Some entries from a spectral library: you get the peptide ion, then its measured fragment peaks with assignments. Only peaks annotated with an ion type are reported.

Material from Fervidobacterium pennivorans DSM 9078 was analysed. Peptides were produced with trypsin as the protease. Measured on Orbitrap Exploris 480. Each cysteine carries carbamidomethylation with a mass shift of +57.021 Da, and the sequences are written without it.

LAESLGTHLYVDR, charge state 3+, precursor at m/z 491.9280
136.076	832	Imm-Y
157.133	999	a2
173.092	184	int(AE-28)
175.119	669	y1
185.129	546	b2
201.087	228	int(AE)
288.118	153	int(AES)
401.714	300	y6(2+)
480.748	314	y8(2+)
537.292	229	y9(2+)
552.276	531	y4
580.805	384	y10(2+)
636.321	300	y11-18(2+)
645.327	266	y11(2+)
665.360	590	y5
680.845	271	y12(2+)
802.418	468	y6
903.467	184	y7
960.489	669	y8
1160.602	155	y10
Assignment confidence: 99%